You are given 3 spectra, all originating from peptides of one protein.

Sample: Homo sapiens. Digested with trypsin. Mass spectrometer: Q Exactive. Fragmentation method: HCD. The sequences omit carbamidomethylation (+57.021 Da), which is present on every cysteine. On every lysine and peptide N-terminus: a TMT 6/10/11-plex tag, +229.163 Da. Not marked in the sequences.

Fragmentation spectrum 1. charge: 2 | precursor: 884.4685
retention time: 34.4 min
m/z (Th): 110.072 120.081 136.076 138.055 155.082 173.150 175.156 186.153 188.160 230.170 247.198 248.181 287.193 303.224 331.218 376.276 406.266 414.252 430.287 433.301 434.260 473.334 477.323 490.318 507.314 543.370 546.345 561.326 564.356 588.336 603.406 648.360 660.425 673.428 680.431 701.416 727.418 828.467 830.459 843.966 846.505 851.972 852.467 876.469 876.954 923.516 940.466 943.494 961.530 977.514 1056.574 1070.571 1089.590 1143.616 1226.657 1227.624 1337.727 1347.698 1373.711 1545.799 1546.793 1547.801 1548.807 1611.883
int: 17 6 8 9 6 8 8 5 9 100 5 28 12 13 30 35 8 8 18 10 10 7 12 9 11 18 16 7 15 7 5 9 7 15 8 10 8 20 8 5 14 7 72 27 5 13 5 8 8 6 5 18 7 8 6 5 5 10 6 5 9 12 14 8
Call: TM[Oxidation]FSLDTYSTK
Chance of being right: 99%
Ion assignments: immonium F at 120.081, immonium Y at 136.076, whole tag at 230.170, a1 at 303.224, b1 at 331.218, y1 at 376.276, y2 at 477.323, y3-H2O at 546.345, b3-CH4SO at 561.326, y3 at 564.356, b4-CH4SO at 648.360, y4 at 727.418, y5 at 828.467, parent-CH4SO 2+ at 852.467, b6-CH4SO at 876.469, b6 at 940.466, y6 at 943.494, b7-CH4SO at 977.514, y7 at 1056.574, y8 at 1143.616, y10-CH4SO at 1373.711

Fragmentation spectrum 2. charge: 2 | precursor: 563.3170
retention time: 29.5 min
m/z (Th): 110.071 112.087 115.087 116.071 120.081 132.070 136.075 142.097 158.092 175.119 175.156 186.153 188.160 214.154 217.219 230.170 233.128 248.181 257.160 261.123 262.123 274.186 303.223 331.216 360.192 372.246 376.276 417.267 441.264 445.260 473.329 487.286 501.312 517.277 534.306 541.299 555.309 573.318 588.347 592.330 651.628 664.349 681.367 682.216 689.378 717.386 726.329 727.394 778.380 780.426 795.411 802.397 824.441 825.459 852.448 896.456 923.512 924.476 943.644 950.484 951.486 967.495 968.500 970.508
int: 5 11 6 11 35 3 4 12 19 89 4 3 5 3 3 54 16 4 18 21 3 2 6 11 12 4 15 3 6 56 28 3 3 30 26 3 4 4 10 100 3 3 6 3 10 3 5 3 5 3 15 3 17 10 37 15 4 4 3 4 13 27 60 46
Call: TNFPYVR
Chance of being right: 99%
Ion assignments: immonium R-NH3 at 112.087, immonium F at 120.081, immonium Y at 136.075, y1-NH3 at 158.092, y1 at 175.119, whole tag at 230.170, internal PY-CO at 233.128, y2-NH3 at 257.160, internal PY at 261.123, y2 at 274.186, a1 at 303.223, b1 at 331.216, internal PYV at 360.192, a2 at 417.267, b2 at 445.260, y4-NH3 at 517.277, y4 at 534.306, b3 at 592.330, y5-NH3 at 664.349, y5 at 681.367, b4 at 689.378, y6-NH3 at 778.380, y6 at 795.411, b5 at 852.448

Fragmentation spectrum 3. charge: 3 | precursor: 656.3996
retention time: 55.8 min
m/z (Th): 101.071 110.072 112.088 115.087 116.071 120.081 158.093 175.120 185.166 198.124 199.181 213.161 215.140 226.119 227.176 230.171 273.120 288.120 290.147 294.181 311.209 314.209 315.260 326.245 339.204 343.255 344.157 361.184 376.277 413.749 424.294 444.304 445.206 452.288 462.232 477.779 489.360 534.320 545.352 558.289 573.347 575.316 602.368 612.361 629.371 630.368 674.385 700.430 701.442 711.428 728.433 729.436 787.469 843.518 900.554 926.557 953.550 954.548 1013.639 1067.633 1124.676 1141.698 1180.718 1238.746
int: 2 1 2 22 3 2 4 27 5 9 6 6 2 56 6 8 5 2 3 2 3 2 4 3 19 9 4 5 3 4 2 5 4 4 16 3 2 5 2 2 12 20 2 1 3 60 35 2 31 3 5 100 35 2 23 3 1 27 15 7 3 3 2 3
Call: ITEGVPQLLIVLTADR
Chance of being right: 99%
Ion assignments: immonium Q at 101.071, immonium R-NH3 at 112.088, y1-NH3 at 158.093, y1 at 175.120, internal IV-CO at 185.166, internal PQ-CO at 198.124, internal LL-CO at 199.181, internal IV at 213.161, internal LT at 215.140, internal PQ at 226.119, internal LL at 227.176, whole tag at 230.171, y2-NH3 at 273.120, internal TEG at 288.120, y2 at 290.147, internal VLT at 314.209, a1 at 315.260, internal LIV at 326.245, internal PQL at 339.204, b1 at 343.255, y3-NH3 at 344.157, y3 at 361.184, b2 at 444.304, y4-NH3 at 445.206, internal PQLL at 452.288, y4 at 462.232, a3 at 545.352, y5-NH3 at 558.289, b3 at 573.347, y5 at 575.316, a4 at 602.368, b4-H2O at 612.361, b4 at 630.368, y6 at 674.385, a5 at 701.442, b5-H2O at 711.428, b5 at 729.436, y7 at 787.469, y8 at 900.554, a7 at 926.557, b7 at 954.548, y9 at 1013.639, b8 at 1067.633, y10-NH3 at 1124.676, y10 at 1141.698, b9 at 1180.718, y11 at 1238.746

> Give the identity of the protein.
Collagen alpha-3(VI) chain (COL6A3, P12111).